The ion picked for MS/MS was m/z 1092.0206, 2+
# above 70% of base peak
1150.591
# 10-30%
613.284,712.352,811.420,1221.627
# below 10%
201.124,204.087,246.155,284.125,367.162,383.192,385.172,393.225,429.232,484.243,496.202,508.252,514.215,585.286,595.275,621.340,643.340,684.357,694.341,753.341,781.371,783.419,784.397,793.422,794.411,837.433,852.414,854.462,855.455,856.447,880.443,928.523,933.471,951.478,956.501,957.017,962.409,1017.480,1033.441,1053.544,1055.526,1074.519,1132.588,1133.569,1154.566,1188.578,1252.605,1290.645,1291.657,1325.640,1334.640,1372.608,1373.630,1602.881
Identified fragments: 246.155 (y2) | 393.225 (y3) | 508.252 (y4) | 621.340 (y5) | 784.397 (y6) | 956.501 (y8) | 1053.544 (y9) | 1150.591 (y10) | 1221.627 (y11) | 1372.608 (y12) | 383.192 (b4) | 484.243 (b5) | 613.284 (b6) | 712.352 (b7) | 811.420 (b8) | 962.409 (b9) | 1033.441 (b10) | 837.433 (y7-18) | 1132.588 (y10-18) | 1133.569 (y10-17) | 595.275 (b6-18) | 694.341 (b7-18) | 793.422 (b8-18) | 585.286 (a6) | 684.357 (a7) | 284.125 (internal-PAD) | 385.172 (internal-PADT) | 429.232 (internal-TEVV) | 514.215 (internal-PADTE)
Possible identities:
1) VPADTEVVC(+47.98)APPTAYIDFAR (90%)
Calculated mass: 2182.0252 Da | Error: +0.6 ppm | Explained intensity: 76% | Backbone bonds with an ion: 14 of 19 | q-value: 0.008 | Species: Homo sapiens | Neutral mass: 2182.027 Da

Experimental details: The specimen is from Homo sapiens. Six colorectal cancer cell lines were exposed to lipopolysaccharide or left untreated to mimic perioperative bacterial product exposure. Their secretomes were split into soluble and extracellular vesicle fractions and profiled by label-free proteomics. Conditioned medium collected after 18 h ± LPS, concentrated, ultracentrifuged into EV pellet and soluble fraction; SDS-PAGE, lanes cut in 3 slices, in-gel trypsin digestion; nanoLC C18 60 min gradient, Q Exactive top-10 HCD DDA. Experimental condition: health: colorectal cancer. Protease: trypsin. Run on Q Exactive, fragmented with HCD.